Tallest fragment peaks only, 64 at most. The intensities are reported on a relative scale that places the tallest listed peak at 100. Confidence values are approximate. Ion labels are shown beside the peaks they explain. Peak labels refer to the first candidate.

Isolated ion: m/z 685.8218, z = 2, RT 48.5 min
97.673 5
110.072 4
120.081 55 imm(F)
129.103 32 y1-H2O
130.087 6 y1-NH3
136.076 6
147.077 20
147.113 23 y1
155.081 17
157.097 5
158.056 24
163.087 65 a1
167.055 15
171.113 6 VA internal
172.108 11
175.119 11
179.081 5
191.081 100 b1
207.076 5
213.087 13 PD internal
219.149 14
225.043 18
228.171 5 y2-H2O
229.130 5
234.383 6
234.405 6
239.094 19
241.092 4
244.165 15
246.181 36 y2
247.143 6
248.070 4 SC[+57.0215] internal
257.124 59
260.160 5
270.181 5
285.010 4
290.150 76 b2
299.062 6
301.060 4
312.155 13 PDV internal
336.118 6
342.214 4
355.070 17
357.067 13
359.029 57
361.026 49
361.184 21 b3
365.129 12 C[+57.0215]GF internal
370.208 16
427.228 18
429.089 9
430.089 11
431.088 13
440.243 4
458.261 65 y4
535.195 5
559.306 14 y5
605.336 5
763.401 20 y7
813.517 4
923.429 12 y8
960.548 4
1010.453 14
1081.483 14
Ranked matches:
1) [+43.0058]-FVASC[+57.0215]GFTPDVK, probability 0.99
Precursor mass error: -3.3 ppm | Share of listed intensity explained: 50% | Protein: Transducin beta-like protein 2 (TBL2, Q9Y4P3) | Observed mass: 1369.629 Da | Order not fixed by the main ion series: G6-F7, P9-D10

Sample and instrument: In terms of species, the sample is from Homo sapiens. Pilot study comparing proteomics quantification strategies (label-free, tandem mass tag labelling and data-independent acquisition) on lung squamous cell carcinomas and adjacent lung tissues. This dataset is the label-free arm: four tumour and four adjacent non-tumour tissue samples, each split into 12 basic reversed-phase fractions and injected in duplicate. Sample details: material: lung tissue; clinical group: lung squamous cell carcinoma tumor; method: label-free LC-MS/MS, Q Exactive, basic reversed-phase fractionation; fraction: bRPLC fraction 07. Proteins were digested with trypsin. The peptide ions were fragmented by HCD.